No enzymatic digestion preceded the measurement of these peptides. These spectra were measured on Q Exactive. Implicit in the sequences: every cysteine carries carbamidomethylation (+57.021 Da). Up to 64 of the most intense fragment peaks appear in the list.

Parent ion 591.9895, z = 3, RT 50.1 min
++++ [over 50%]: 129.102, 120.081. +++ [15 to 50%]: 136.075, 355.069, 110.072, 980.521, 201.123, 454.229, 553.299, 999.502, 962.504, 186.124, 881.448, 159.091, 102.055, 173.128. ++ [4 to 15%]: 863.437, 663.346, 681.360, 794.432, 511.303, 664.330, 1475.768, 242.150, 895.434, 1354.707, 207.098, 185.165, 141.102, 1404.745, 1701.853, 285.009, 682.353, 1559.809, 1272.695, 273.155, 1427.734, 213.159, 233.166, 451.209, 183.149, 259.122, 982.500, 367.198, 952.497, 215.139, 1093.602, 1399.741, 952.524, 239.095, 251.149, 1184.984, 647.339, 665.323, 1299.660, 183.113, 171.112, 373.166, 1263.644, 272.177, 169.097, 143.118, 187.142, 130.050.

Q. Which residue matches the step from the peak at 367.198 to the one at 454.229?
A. Gap 87.031: serine (S), residue mass 87.032.

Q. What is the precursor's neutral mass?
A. In daltons, 1772.947, from (m/z − 1.00728) × 3.

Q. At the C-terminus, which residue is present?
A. It is tyrosine (Y).

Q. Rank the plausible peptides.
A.
#1 IFLHPGESVIQVSGKY: 0.99

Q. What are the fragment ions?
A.
102.06: imm. E
110.07: imm. H
120.08: imm. F
136.08: imm. Y
185.17: internal VI-CO
186.12: internal GK
213.16: internal VI
233.17: a2
242.15: internal IQ
251.15: internal LH
273.16: internal SGK
367.20: y3
454.23: y4
511.30: b4
553.30: y5
663.35: y6-H2O
664.33: y6-NH3
681.36: y6
863.44: b8-H2O
881.45: b8
952.52: a9
962.50: b9-H2O
980.52: b9
1093.60: b10
1263.64: y12